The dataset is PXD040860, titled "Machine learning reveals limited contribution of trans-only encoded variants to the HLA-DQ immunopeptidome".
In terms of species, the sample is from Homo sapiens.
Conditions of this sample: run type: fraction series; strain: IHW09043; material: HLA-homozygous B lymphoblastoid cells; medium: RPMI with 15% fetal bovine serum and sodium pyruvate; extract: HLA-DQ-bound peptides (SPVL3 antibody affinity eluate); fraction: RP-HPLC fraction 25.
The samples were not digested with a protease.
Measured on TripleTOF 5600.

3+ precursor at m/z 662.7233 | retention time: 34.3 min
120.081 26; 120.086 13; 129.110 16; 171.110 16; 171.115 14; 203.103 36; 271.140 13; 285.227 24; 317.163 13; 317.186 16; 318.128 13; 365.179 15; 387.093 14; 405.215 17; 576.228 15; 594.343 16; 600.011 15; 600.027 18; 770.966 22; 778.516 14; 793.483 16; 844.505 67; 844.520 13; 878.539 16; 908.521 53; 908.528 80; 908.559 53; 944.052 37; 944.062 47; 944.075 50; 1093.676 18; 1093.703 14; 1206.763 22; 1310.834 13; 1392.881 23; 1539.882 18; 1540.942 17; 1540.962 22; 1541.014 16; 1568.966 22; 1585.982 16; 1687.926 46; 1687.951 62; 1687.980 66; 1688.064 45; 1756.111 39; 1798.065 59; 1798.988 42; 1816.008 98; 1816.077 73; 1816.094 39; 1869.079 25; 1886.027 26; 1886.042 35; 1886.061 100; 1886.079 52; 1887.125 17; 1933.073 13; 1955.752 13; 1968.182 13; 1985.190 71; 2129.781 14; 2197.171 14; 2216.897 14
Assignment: VAQFMWIIRKRIQLPS
Confidence: strong, 90%
Mods: none; Formula: C93H152N26O20S; Theoretical neutral mass: 1985.1397 Da; Precursor error: +4.2 ppm; Cleavages seen: 5 of 15; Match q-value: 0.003; Organism: Homo sapiens; Observed mass: 1985.148 Da; Residues the ladder does not order: M5-L14, P15-S16
Fragment annotation:
120.081 26 Imm-F; 120.086 13 ?; 129.110 16 ?; 171.110 16 ?; 171.115 14 b2; 203.103 36 y2; 271.140 13 ?; 285.227 24 ?; 317.163 13 ?; 317.186 16 ?; 318.128 13 ?; 365.179 15 ?; 387.093 14 ?; 405.215 17 ?; 576.228 15 ?; 594.343 16 ?; 600.011 15 ?; 600.027 18 ?; 770.966 22 y12(2+); 778.516 14 ?; 793.483 16 ?; 844.505 67 y13(2+); 844.520 13 ?; 878.539 16 ?; 908.521 53 y14(2+); 908.528 80 ?; 908.559 53 ?; 944.052 37 y15(2+); 944.062 47 ?; 944.075 50 ?; 1093.676 18 y9-NH3; 1093.703 14 ?; 1206.763 22 y10-NH3; 1310.834 13 ?; 1392.881 23 y11-NH3; 1539.882 18 ?; 1540.942 17 y12; 1540.962 22 ?; 1541.014 16 ?; 1568.966 22 ?; 1585.982 16 ?; 1687.926 46 ?; 1687.951 62 ?; 1687.980 66 y13; 1688.064 45 ?; 1756.111 39 ?; 1798.065 59 y14-H2O; 1798.988 42 y14-NH3; 1816.008 98 y14; 1816.077 73 ?; 1816.094 39 ?; 1869.079 25 y15-H2O; 1886.027 26 ?; 1886.042 35 ?; 1886.061 100 ?; 1886.079 52 ?; 1887.125 17 y15; 1933.073 13 ?; 1955.752 13 ?; 1968.182 13 ?; 1985.190 71 ?; 2129.781 14 ?; 2197.171 14 ?; 2216.897 14 ?